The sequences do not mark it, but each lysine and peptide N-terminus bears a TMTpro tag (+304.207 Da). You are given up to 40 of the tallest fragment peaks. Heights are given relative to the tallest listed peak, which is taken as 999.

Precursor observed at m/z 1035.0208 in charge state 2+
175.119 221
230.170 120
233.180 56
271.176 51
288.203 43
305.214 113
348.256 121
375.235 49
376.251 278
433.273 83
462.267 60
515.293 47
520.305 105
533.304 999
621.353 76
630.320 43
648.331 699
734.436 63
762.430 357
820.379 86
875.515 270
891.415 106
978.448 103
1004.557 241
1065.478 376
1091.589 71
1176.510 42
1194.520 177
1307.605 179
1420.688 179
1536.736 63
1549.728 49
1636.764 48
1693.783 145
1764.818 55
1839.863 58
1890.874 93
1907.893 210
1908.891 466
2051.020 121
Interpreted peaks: 175.119 y1 +R, 288.203 y2 +L, 375.235 y3 +S, 462.267 y4 +S, 533.304 y5 +A, 648.331 y6 +D, 820.379 y8 +GD, 891.415 y9 +A, 978.448 y10 +S, 1065.478 y11 +S, 1194.520 y12 +E, 1307.605 y13 +L, 1420.688 y14 +L, 1549.728 y15 +E, 1636.764 y16 +S, 1693.783 y17 +G, 376.251 b1 +A, 433.273 b2 +G, 520.305 b3 +S, 762.430 b5 +EL, 875.515 b6 +L, 1004.557 b7 +E, 1091.589 b8 +S, 1536.736 b13, 271.176 y2-17, 515.293 y5-18, 630.320 y6-18, 1176.510 y12-18, 348.256 a1, 734.436 a5, 305.214 whole tag
Candidate: AGSELLESSAGDDASSLR
Match confidence: near certain
Competing matches: n/a
Modifications: only the fixed ones | Formula: C78[13C]7H142N22[15N]2O35 | Calculated mass: 2068.0245 Da | Error: +1.2 ppm | Bonds covered: 16 of 17 | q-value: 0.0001 | From protein: Microtubule-actin cross-linking factor 1, isoforms 6/7 (Macf1, Q69ZZ9)

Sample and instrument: Organism of origin: Mus musculus. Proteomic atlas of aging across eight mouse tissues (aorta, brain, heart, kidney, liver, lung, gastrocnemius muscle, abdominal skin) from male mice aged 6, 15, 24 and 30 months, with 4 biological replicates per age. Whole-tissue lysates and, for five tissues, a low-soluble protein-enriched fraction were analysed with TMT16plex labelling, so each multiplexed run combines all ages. Proteolytic enzyme: trypsin. Spectrometer: Orbitrap Fusion Lumos.